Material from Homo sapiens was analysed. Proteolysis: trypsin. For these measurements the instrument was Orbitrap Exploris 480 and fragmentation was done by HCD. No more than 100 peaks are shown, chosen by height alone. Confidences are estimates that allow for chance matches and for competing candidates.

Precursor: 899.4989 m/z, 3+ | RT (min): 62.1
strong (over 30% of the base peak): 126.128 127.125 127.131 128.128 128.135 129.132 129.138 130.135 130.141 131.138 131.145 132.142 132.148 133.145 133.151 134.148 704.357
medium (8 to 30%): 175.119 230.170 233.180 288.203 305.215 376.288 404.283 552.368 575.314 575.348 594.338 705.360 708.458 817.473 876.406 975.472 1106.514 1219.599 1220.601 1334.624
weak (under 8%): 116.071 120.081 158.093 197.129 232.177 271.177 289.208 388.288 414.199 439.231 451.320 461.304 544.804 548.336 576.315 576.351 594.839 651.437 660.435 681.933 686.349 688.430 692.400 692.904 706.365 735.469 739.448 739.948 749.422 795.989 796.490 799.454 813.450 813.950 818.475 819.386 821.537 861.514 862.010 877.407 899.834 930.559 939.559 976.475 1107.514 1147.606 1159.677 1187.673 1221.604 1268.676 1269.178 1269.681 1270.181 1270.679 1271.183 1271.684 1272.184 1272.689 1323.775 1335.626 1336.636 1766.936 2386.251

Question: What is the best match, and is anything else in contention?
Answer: [+304.2071]-VGNIEIK[+304.2071]DLMVGDEASELR - 99%

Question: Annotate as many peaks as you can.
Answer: 126.128 -> reporter; 127.125 -> reporter; 127.131 -> reporter; 128.128 -> reporter; 128.135 -> reporter; 129.132 -> reporter; 129.138 -> reporter; 130.135 -> reporter; 130.141 -> reporter; 131.138 -> reporter; 131.145 -> reporter; 132.142 -> reporter; 132.148 -> reporter; 133.145 -> reporter; 133.151 -> reporter; 134.148 -> reporter; 158.093 -> y1-17; 175.119 -> y1; 271.177 -> y2-17; 288.203 -> y2; 289.208 -> y2 M+1; 305.215 -> intact tag; 376.288 -> a1; 404.283 -> b1; 414.199 -> int GNIE; 461.304 -> b2; 548.336 -> int K[+304.2071]D; 575.314 -> y5; 575.348 -> b3; 576.315 -> y5 M+1; 576.351 -> b3 M+1; 660.435 -> a4; 681.933 -> b7^2; 686.349 -> y6-18; 688.430 -> b4; 704.357 -> y6; 705.360 -> y6 M+1; 706.365 -> y6 M+2; 739.448 -> b8^2; 739.948 -> b8^2 M+1; 795.989 -> b9^2; 796.490 -> b9^2 M+1; 817.473 -> b5; 818.475 -> b5 M+1; 819.386 -> y7; 861.514 -> b10^2; 862.010 -> b10^2 M+1; 876.406 -> y8; 877.407 -> y8 M+1; 930.559 -> b6; 939.559 -> b12^2; 975.472 -> y9; 976.475 -> y9 M+1; 1106.514 -> y10; 1107.514 -> y10 M+1; 1219.599 -> y11; 1220.601 -> y11 M+1; 1221.604 -> y11 M+2; 1334.624 -> y12; 1335.626 -> y12 M+1; 1336.636 -> y12 M+2; 1766.936 -> y13

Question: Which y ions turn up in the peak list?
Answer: y1, y2, y5, y6, y7, y8, y9, y10, y11, y12 and y13.